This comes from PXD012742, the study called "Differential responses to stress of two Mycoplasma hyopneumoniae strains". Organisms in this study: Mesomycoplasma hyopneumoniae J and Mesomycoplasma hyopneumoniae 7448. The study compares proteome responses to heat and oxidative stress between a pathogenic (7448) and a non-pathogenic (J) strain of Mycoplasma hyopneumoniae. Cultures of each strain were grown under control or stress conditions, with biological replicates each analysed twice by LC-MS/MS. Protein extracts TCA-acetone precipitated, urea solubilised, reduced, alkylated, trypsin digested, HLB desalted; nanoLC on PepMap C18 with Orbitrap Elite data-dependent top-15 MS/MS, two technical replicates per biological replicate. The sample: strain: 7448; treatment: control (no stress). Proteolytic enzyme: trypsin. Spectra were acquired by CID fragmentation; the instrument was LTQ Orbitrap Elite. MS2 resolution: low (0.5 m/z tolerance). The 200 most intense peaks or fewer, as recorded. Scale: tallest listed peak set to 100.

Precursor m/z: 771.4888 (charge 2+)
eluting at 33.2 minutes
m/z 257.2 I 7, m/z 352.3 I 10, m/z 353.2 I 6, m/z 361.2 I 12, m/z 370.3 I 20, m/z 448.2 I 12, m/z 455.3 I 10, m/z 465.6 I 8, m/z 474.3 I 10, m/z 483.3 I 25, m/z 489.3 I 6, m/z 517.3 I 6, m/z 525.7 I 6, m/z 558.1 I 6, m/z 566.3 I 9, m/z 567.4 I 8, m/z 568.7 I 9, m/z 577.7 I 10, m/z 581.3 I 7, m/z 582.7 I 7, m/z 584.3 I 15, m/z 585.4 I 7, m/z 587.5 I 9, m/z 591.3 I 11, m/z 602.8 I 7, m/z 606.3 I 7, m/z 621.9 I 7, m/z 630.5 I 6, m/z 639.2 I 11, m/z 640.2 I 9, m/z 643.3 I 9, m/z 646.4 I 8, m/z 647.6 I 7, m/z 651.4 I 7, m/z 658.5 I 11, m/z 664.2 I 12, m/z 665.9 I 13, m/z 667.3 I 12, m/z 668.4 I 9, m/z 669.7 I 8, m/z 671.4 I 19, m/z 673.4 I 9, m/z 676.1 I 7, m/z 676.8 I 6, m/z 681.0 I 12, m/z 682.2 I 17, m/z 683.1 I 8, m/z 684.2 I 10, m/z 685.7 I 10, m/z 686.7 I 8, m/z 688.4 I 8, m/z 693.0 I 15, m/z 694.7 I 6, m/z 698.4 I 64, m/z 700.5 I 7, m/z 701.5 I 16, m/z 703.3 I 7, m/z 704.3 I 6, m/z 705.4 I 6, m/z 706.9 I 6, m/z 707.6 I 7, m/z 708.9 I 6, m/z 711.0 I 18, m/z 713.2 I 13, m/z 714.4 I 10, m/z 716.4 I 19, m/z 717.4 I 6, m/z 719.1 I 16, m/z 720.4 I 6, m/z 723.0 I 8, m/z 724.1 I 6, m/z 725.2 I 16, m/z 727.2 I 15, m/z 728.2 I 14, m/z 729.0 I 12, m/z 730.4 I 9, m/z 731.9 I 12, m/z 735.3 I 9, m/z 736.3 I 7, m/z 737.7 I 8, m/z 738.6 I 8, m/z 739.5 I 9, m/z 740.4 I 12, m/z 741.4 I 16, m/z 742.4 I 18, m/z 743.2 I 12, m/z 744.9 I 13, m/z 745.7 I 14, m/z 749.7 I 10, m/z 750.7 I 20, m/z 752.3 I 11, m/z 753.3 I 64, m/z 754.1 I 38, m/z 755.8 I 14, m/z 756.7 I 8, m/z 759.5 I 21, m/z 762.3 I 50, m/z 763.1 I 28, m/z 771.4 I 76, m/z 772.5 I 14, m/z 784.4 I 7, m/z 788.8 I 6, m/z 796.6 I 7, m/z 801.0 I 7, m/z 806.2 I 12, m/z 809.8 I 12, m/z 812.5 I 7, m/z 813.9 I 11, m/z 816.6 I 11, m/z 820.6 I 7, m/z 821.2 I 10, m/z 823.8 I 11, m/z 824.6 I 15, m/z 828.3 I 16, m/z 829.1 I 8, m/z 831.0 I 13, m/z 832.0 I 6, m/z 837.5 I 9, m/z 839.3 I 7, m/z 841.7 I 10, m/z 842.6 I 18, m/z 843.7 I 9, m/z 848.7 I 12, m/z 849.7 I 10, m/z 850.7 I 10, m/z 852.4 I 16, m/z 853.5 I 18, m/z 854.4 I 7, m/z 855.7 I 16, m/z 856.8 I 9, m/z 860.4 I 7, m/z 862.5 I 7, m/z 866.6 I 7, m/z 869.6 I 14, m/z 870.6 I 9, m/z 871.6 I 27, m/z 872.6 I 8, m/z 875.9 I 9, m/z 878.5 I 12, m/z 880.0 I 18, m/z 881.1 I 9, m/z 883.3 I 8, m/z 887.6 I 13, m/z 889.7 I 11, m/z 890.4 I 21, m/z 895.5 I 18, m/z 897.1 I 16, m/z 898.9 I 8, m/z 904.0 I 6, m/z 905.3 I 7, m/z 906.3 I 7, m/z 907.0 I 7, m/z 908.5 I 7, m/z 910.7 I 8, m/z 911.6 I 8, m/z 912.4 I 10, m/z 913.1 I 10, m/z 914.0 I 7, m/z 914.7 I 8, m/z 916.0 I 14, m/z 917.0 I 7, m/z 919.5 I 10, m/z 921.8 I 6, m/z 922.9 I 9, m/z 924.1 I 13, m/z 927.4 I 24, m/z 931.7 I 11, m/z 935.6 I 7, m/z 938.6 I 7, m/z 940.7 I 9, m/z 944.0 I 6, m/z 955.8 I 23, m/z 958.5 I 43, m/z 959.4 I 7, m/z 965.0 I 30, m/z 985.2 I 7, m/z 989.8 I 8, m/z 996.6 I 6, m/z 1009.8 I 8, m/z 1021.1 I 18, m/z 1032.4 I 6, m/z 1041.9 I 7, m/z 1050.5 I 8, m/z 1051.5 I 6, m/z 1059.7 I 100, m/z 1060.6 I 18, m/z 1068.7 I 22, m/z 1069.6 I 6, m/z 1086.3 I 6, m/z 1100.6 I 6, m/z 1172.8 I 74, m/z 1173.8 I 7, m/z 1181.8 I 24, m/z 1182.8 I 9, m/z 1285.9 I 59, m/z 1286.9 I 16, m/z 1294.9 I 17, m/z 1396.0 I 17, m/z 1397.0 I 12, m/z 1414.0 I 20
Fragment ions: 361.2 is y3; 474.3 is y4; 587.5 is y5; 701.5 is y6; 871.6 is y8; 958.5 is y9; 1059.7 is y10; 1172.8 is y11; 1285.9 is y12; 1414.0 is y13; 257.2 is b2; 370.3 is b3; 483.3 is b4; 584.3 is b5; 671.4 is b6; 1068.7 is b10; 1181.8 is b11; 1294.9 is b12; 796.6 is y7-18; 352.3 is b3-18; 566.3 is b5-18; 938.6 is b9-17; 455.3 is a4; 700.5 is a7; 698.4 is b13^2 or y13-18^2; 762.3 is precursor-18^2; 585.4 is b5 isotope; 872.6 is y8 isotope; 959.4 is y9 isotope; 1060.6 is y10 isotope; 1069.6 is b10 isotope; 1173.8 is y11 isotope; 1182.8 is b11 isotope; 1286.9 is y12 isotope
Candidate sequences:
- KQIITSGLNILLTK, 99%
Mods: none
Calculated monoisotopic mass: 1540.9552 Da
Cleavages seen: 11 of 13
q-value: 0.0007
Protein: Small ribosomal subunit protein uS11 (rpsK, Q4AAG5)
Protein positions: 98-111
Organism: Mesomycoplasma hyopneumoniae
Precursor neutral mass: 1540.963 Da
Residues the ladder does not order: G7-L8, T13-K14